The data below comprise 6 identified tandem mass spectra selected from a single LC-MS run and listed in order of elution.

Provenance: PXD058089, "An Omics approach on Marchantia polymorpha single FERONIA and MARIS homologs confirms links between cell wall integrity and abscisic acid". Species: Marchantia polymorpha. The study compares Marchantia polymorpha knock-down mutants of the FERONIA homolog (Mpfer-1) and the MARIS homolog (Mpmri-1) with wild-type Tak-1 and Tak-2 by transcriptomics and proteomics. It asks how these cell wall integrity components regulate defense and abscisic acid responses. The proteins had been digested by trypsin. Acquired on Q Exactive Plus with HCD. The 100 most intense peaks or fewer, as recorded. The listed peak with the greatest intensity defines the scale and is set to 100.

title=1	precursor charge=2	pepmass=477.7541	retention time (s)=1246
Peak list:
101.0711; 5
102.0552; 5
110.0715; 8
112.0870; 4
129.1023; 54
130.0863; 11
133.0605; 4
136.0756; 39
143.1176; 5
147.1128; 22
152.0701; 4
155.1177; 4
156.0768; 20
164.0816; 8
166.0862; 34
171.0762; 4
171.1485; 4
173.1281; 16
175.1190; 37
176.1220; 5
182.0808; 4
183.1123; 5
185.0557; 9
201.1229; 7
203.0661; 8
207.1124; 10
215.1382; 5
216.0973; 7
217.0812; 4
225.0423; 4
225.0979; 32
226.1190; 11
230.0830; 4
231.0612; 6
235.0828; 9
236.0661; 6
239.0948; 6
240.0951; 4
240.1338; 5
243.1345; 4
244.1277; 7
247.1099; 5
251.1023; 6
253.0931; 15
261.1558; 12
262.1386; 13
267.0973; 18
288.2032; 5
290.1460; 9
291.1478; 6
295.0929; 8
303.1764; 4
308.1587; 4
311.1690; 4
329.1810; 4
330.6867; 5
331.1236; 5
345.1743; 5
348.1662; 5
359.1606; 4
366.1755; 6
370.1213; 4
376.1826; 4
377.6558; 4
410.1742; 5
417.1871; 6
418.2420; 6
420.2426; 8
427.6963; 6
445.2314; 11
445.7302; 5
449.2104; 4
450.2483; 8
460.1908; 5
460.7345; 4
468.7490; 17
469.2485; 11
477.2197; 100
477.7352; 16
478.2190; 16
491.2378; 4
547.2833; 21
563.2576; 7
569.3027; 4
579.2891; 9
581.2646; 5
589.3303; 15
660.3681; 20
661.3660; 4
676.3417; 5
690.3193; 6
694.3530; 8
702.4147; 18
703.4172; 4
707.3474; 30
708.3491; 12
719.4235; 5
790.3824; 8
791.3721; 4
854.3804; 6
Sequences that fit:
1. N[Deamidated]HLTNLNK (prob. 0.99)
Precursor error: +0.6 ppm | Bond coverage: 6 of 7 | Order not shown by the fragments: T4-N5
What each peak is:
  110.0715 Imm-H
  129.1023 y_1-18
  130.0863 y_1-17
  147.1128 y_1
  225.0979 a_2
  235.0828 b_2-18
  236.0661 b_2-17
  244.1277 y_2-17
  253.0931 b_2
  261.1558 y_2
  311.1690 int(LTN-18)
  329.1810 int(LTN)
  348.1662 b_3-18
  366.1755 b_3
  420.2426 y_7^2
  449.2104 b_4-18
  468.7490 precursor-18^2
  469.2485 precursor-18^2 iso1
  563.2576 b_5-18
  581.2646 b_5
  589.3303 y_5
  676.3417 b_6-18
  694.3530 b_6
  702.4147 y_6
  703.4172 y_6 iso1
  790.3824 b_7-18
  791.3721 b_7-17

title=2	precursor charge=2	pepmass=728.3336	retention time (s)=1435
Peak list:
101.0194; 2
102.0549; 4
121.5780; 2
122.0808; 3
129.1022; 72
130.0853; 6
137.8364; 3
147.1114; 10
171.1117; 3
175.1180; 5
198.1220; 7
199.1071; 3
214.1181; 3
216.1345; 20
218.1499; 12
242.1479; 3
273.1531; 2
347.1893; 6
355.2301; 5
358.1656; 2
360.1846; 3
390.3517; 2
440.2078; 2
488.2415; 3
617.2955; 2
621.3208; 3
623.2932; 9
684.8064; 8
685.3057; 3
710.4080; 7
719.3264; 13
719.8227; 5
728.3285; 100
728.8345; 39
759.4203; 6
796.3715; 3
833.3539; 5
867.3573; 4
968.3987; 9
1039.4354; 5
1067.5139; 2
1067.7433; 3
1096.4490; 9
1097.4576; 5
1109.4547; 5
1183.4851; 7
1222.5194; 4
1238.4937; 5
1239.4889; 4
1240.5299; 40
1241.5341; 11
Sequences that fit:
1. SKGSGATEDFEEAK (prob. 0.99)
Precursor error: +0.1 ppm | Bond coverage: 11 of 13 | Order not shown by the fragments: E8-D9, F10-E11
What each peak is:
  102.0549 Imm-E
  129.1022 y_1-18
  130.0853 y_1-17
  147.1114 y_1
  198.1220 b_2-18
  199.1071 b_2-17
  216.1345 b_2
  218.1499 y_2
  273.1531 b_3
  347.1893 y_3
  360.1846 b_4
  488.2415 b_6
  623.2932 y_5
  684.8064 y_13^2
  685.3057 y_13^2 iso1
  719.3264 precursor-18^2
  719.8227 precursor-18^2 iso1
  728.3285 precursor^2
  728.8345 precursor^2 iso1
  833.3539 b_9
  867.3573 y_7
  968.3987 y_8
  1039.4354 y_9
  1096.4490 y_10
  1097.4576 y_10 iso1
  1109.4547 b_11
  1183.4851 y_11
  1222.5194 y_12-18
  1238.4937 b_12
  1239.4889 b_12 iso1
  1240.5299 y_12
  1241.5341 y_12 iso1

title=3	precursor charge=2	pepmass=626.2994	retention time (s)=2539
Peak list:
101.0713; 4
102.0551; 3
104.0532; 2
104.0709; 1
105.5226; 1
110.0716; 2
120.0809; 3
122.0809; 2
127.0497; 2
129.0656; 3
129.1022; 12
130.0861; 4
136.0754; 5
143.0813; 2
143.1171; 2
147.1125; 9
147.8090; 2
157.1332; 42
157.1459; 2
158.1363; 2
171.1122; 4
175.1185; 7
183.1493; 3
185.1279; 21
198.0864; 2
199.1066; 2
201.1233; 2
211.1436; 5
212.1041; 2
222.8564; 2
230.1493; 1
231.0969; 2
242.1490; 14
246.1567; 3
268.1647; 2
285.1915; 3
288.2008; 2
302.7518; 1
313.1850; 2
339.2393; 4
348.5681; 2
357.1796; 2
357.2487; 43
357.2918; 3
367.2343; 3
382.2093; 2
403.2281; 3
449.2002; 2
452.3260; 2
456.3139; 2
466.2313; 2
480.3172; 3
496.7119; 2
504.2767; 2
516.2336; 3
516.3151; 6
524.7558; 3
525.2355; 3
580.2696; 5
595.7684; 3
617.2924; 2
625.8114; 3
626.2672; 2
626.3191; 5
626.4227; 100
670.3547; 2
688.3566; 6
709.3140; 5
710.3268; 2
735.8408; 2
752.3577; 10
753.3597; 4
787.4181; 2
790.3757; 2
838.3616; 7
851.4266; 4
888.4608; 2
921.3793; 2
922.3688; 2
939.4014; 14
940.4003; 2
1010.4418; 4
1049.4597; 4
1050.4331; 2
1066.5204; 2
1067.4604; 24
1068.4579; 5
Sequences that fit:
1. ALGATEENW[Dioxidation]TK (prob. 0.90)
Precursor error: +5.1 ppm | Bond coverage: 8 of 10 | Order not shown by the fragments: A1-L2, W9-T10
What each peak is:
  101.0713 int(GA-28)
  102.0551 Imm-E
  129.0656 int(GA)
  129.1022 y_1-18
  130.0861 y_1-17
  143.1171 int(LG-28)
  147.1125 y_1
  157.1332 a_2
  158.1363 a_2 iso1
  171.1122 int(LG)
  185.1279 b_2
  230.1493 y_2-18
  231.0969 int(TE)
  242.1490 b_3
  285.1915 a_4
  313.1850 b_4
  449.2002 y_3-17
  466.2313 y_3
  580.2696 y_4
  617.2924 precursor-18^2
  709.3140 y_5
  838.3616 y_6
  922.3688 y_7-17
  939.4014 y_7
  940.4003 y_7 iso1
  1010.4418 y_8
  1049.4597 y_9-18
  1050.4331 y_9-17
  1067.4604 y_9
  1068.4579 y_9 iso1

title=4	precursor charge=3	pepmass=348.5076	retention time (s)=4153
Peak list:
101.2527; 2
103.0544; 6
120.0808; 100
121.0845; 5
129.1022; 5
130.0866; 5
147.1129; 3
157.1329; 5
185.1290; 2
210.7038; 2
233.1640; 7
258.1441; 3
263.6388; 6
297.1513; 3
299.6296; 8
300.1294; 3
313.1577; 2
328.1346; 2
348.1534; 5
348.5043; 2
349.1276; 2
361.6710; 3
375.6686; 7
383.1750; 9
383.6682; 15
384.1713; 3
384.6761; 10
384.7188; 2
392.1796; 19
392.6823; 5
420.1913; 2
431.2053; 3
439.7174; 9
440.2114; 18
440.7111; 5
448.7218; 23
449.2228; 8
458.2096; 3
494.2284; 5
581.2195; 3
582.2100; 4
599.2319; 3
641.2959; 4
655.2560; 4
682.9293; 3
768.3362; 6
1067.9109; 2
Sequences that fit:
1. FLAIDAVEK and a calcium ion in place of two protons (+37.947 Da), position not fixed by the fragments (prob. 0.90)
What each peak is:
  120.0808 Imm-F
  121.0845 Imm-F iso1
  129.1022 y_1-18
  130.0866 y_1-17
  147.1129 y_1
  157.1329 int(LA-28)
  185.1290 int(LA)
  233.1640 a_2
  258.1441 y_2-18
  383.1750 y_7-18^2
  383.6682 y_7-17^2
  384.1713 y_7-17^2 iso1
  392.1796 y_7^2
  392.6823 y_7^2 iso1
  439.7174 y_8-18^2
  440.2114 y_8-17^2
  440.7111 y_8-17^2 iso1
  448.7218 y_8^2
  449.2228 y_8^2 iso1
  581.2195 y_5-18
  582.2100 y_5-17
  599.2319 y_5

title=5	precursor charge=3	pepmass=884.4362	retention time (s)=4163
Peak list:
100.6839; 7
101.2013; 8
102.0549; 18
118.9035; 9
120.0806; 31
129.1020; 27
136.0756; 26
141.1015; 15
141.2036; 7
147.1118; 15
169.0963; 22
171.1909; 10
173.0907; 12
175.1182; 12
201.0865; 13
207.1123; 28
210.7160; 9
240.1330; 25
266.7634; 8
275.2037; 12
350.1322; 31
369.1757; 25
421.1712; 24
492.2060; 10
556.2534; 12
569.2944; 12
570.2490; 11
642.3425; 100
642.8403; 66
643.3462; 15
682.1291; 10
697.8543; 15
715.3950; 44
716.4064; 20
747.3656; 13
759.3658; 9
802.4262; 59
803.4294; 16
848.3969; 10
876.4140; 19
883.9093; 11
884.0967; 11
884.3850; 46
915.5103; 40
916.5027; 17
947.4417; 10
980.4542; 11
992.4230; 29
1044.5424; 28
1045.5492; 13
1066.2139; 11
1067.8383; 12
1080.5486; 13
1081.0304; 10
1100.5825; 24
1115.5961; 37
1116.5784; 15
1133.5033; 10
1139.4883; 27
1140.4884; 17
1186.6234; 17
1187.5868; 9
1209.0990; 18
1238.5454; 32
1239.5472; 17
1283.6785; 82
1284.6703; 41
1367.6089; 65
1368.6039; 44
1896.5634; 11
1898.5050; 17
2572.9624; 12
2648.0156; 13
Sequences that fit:
1. AYDAAGGKEEFVEPAAELSPEDVKK selected as M+1 (prob. 0.99)
Bond coverage: 15 of 24 | Order not shown by the fragments: A1-D3, G6-E10, P20-V23
What each peak is:
  102.0549 Imm-E
  120.0806 Imm-F
  129.1020 y_1-18
  136.0756 Imm-Y
  141.1015 int(PA-28)
  147.1118 y_1
  169.0963 int(PA)
  173.0907 int(AE-28)
  201.0865 int(AE)
  207.1123 a_2
  240.1330 int(PAA)
  275.2037 y_2
  350.1322 b_3
  369.1757 int(EPAA)
  421.1712 b_4
  492.2060 b_5
  570.2490 b_11^2
  642.3425 y_12^2
  642.8403 y_12^2 iso1
  643.3462 y_12^2 iso2
  697.8543 y_13-18^2
  715.3950 y_6
  802.4262 y_7
  803.4294 y_7 iso1
  884.0967 precursor^3
  915.5103 y_8
  992.4230 b_10
  1044.5424 y_9
  1045.5492 y_9 iso1
  1115.5961 y_10
  1139.4883 b_11
  1140.4884 b_11 iso1
  1186.6234 y_11
  1238.5454 b_12
  1239.5472 b_12 iso1
  1283.6785 y_12
  1367.6089 b_13
  1368.6039 b_13 iso1

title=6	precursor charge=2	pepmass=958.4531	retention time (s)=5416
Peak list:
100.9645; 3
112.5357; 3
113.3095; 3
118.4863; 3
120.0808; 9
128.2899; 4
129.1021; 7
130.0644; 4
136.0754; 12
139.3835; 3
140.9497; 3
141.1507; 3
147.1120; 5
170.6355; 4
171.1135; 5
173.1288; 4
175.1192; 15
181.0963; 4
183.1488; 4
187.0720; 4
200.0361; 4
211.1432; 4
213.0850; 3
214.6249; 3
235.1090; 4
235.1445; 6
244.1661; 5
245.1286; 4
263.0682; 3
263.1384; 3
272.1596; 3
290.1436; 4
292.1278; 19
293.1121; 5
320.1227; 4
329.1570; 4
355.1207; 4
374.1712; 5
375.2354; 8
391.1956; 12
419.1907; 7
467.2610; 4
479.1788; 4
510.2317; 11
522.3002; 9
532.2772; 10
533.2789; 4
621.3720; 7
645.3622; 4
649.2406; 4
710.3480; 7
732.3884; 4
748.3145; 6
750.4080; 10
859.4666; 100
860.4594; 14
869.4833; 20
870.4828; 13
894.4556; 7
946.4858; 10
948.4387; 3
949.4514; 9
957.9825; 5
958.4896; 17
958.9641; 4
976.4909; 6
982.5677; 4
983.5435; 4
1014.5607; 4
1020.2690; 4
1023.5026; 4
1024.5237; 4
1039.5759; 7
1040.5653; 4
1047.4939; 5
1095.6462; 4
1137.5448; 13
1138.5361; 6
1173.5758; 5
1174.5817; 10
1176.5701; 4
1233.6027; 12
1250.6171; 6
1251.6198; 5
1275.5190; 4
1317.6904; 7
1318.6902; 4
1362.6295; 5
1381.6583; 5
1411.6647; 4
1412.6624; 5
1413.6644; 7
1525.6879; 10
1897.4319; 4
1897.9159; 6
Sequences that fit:
1. AVDM[Oxidation]TMLNELASIGYDR selected as M+1 (prob. 0.85)
2. AVDMTM[Oxidation]LNELASIGYDR selected as M+1 (prob. 0.10)
Positional isomers that this scan does not fully resolve.
Bond coverage: 10 of 16 | Order not shown by the fragments: A1-V2, D3-T5, L10-A11, S12-I13, G14-Y15
What each peak is (best match):
  136.0754 Imm-Y
  171.1135 b_2
  175.1192 y_1
  290.1436 y_2
  510.2317 y_4
  710.3480 y_6
  894.4556 y_8
  949.4514 precursor-17^2
  1023.5026 y_9
  1137.5448 y_10
  1233.6027 y_11-17
  1250.6171 y_11
  1251.6198 y_11 iso1
  1381.6583 y_12